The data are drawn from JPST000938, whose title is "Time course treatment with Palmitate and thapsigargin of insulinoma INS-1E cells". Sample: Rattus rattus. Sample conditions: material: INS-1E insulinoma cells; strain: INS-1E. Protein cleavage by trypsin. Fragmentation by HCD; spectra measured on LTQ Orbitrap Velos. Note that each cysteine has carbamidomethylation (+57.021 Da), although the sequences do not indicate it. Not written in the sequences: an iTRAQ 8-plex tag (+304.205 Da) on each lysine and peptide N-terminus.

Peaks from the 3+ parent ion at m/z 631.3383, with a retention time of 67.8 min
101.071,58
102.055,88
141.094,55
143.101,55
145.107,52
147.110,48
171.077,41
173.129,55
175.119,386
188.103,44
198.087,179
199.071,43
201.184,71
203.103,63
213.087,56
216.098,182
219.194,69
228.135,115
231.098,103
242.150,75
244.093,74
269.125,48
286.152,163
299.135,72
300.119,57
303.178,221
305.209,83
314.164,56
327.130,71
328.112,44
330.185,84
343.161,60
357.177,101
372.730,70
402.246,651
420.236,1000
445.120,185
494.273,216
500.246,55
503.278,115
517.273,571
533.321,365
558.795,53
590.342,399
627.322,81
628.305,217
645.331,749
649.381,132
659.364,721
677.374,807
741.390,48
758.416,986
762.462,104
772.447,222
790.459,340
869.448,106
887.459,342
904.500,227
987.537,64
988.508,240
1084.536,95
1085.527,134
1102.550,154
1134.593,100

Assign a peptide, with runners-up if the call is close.
1. N(+0.98)LGSINTELQDVQR [near certain, 99%]

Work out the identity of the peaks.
{"y_1": 175.12, "y_2": 303.18, "y_3": 402.25, "y_4": 517.27, "y_5": 645.33, "y_6": 758.42, "y_7": 887.46, "y_8": 988.51, "y_9": 1102.55, "b_1": 420.24, "b_2": 533.32, "b_3": 590.34, "b_4": 677.37, "b_5": 790.46, "b_6": 904.50, "b_8": 1134.59, "y_2-NH3": 286.15, "y_4-NH3": 500.25, "y_5-H2O": 627.32, "y_5-NH3": 628.31, "y_5-H2O++": 314.16, "y_6-NH3": 741.39, "y_7-H2O": 869.45, "y_9-H2O": 1084.54, "y_9-NH3": 1085.53, "b_4-H2O": 659.36, "b_5-H2O": 772.45, "b_7-H2O": 987.54, "a_4": 649.38, "a_5": 762.46, "internal NT-CO": 188.10, "internal NT-H2O": 198.09, "internal TE-CO": 203.10, "internal TE-H2O": 213.09, "internal NT": 216.10, "internal IN": 228.14, "internal TE": 231.10, "internal LQ": 242.15, "internal QD": 244.09, "internal QDV": 343.16, "internal LQD": 357.18, "immonium Q": 101.07, "immonium E": 102.06, "tag ion": 305.21}

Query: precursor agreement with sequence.
Since the calculated m/z is 631.3391, the error works out to -1.2 ppm.

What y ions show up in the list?
y1, y2, y3, y4, y5, y6, y7, y8 and y9.